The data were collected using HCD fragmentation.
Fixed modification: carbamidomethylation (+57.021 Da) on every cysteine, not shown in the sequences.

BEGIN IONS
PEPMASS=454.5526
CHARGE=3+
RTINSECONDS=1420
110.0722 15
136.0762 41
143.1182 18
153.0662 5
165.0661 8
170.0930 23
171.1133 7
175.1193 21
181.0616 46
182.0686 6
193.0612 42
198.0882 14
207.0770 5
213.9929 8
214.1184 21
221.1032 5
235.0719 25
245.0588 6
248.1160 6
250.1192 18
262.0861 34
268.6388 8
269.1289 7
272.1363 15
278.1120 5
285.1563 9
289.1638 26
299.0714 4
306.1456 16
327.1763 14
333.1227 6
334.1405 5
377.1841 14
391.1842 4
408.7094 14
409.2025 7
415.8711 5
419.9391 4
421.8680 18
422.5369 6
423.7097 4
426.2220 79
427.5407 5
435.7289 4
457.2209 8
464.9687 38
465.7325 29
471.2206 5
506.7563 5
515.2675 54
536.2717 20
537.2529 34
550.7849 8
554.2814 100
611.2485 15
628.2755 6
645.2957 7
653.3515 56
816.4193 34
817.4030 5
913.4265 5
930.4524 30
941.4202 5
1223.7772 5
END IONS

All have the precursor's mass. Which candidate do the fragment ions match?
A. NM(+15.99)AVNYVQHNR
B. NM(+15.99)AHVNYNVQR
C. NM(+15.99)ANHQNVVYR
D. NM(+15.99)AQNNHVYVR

A fits best.

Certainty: 0.99
Interpreted peaks:
  110.0722 immonium H
  136.0762 immonium Y
  143.1182 int(AV-CO)
  171.1133 int(AV)
  175.1193 y1
  198.0882 b2-CH4SO
  214.1184 int(VN)
  245.0588 b2-NH3
  250.1192 int(NY-CO)
  262.0861 b2
  269.1289 y4-NH3²⁺
  272.1363 y2-NH3
  278.1120 int(NY)
  285.1563 int(AVN)
  289.1638 y2
  327.1763 y5²⁺
  333.1227 b3
  377.1841 int(VNY)
  408.7094 y6²⁺
  426.2220 y3
  457.2209 y7-NH3²⁺
  465.7325 y7²⁺
  506.7563 y8-NH3²⁺
  515.2675 y8²⁺
  536.2717 y4-H2O
  537.2529 b9²⁺
  550.7849 y9²⁺
  554.2814 y4
  653.3515 y5
  816.4193 y6
  913.4265 y7-NH3
  930.4524 y7